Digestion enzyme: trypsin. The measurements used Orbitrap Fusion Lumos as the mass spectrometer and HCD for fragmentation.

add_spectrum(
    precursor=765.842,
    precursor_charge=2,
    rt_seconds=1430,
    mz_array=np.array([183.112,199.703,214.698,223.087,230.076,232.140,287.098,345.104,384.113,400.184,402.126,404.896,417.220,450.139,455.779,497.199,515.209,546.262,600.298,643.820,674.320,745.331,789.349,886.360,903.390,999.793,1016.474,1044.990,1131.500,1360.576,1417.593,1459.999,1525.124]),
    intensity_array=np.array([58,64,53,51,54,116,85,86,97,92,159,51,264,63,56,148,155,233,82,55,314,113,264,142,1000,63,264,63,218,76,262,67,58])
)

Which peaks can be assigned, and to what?
internal ND = 230.076, y2 = 232.140, internal GGGD = 287.098, internal GGDD = 345.104, b5 = 400.184, y4 = 417.220, b6-H2O = 497.199, b6 = 515.209, y5 = 546.262, y6 = 674.320, y7 = 789.349, y8-NH3 = 886.360, y8 = 903.390, y9 = 1016.474, y10 = 1131.500, y13 = 1360.576, y14 = 1417.593

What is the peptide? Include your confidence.
IGGGDDINDQEGQGR
Confidence in the match: 99%

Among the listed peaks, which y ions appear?
y2, y4, y5, y6, y7, y8, y9, y10, y13 and y14.

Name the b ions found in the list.
b5 and b6.

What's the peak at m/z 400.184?
m/z 400.184 is identified as b5, representing the first 5 residues (IGGGD), charge 1+.